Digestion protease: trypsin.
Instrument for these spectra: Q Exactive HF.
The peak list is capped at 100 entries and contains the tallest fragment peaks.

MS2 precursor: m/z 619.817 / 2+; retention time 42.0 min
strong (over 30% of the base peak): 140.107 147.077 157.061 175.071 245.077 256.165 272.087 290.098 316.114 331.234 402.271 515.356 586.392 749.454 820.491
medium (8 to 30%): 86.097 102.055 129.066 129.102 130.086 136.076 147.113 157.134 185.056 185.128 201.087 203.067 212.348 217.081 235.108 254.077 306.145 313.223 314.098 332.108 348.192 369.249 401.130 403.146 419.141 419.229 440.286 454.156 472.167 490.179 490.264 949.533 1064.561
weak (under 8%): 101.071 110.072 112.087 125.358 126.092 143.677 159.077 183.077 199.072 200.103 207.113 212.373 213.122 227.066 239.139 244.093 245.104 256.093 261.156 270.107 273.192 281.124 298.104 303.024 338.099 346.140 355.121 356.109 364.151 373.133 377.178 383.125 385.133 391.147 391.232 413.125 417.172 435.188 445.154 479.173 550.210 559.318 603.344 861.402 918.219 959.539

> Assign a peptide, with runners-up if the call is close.
SSDEAYAIAK[+56.0262]K [highly likely, 90%]

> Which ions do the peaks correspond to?
402.271 (y3), 331.234 (y2), 586.392 (y5), 749.454 (y6), 245.077 (internal-DE), 272.087 (b3-H2O), 316.114 (internal-DEA), 515.356 (y4), 820.491 (y7), 290.098 (b3), 256.165 (internal-AK[+56.0262]), 147.077 (a2), 157.061 (b2-H2O), 175.071 (b2), 147.113 (y1), 136.076 (Imm-Y), 217.081 (internal-DE-CO), 419.229 (internal-AYAI), 102.055 (Imm-E), 203.067 (internal-SD), 130.086 (y1-NH3), 369.249 (internal-IAK[+56.0262]), 401.130 (b4-H2O), 1064.561 (y9), 129.102 (y1-H2O), 201.087 (internal-EA), 332.108 (internal-SDE), 472.167 (b5-H2O), 419.141 (b4), 86.097 (Imm-L/I), 306.145 (internal-AYA), 440.286 (internal-AIAK[+56.0262]), 949.533 (y8), 348.192 (internal-YAI), 235.108 (internal-AY), 314.098 (internal-SDE-H2O), 403.146 (internal-SDEA), 313.223 (y2-H2O), 490.179 (b5), 185.128 (internal-AI), 185.056 (internal-SD-H2O), 157.134 (internal-AI-CO), 391.147 (a4), 479.173 (internal-DEAY), 298.104 (internal-DEA-H2O), 183.077 (internal-EA-H2O), 346.140 (internal-EAY-H2O), 207.113 (internal-AY-CO), 435.188 (internal-EAYA), 364.151 (internal-EAY), 227.066 (internal-DE-H2O)

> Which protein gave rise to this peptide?
Succinate--CoA ligase [ADP-forming] subunit beta, mitochondrial (Sucla2, Q9Z2I9), residues 79 to 89.

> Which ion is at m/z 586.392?
Peak m/z 586.392 -> y5: the last 5 residues (AIAKK), charge 1+.